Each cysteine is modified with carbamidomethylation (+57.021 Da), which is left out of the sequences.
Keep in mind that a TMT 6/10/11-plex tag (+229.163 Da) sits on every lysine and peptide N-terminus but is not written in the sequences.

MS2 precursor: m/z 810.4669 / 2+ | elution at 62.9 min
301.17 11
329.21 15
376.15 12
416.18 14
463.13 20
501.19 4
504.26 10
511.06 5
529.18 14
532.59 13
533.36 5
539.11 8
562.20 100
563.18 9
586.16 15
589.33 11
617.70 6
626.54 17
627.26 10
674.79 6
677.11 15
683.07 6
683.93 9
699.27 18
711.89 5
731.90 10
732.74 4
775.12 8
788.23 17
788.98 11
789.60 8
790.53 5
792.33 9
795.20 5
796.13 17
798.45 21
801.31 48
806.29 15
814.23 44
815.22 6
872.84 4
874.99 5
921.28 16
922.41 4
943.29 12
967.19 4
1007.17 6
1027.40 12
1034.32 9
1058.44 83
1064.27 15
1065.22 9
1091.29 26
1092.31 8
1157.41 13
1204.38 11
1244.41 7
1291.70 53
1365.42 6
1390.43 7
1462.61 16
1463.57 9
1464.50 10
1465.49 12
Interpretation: VSLGLDEDVSK, 99%
Modified residues: only the fixed ones
Calculated mass: 1618.9183 Da
Mass error: +0.6 ppm
Cleavages seen: 10 of 10
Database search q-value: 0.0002
Order not fixed by the main ion series: none
Identified fragments:
301.17  a1
329.21  b1
376.15  y1
416.18  b2
463.13  y2
501.19  a3
511.06  b3-H2O
529.18  b3
562.20  y3
563.18  y3 isotope
586.16  b4
677.11  y4
699.27  b5
788.23  y5-H2O
801.31  precursor-H2O 2+
806.29  y5
814.23  b6
815.22  b6 isotope
921.28  y6
922.41  y6 isotope
943.29  b7
1034.32  y7
1058.44  b8
1091.29  y8
1092.31  y8 isotope
1157.41  b9
1204.38  y9
1244.41  b10
1291.70  y10

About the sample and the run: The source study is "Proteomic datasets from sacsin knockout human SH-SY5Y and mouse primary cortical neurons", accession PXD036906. The specimen is from Mus musculus. Proteins were proteolysed with trypsin. MS/MS fragmentation: CID. Expect fragment mass errors of up to 0.5 m/z.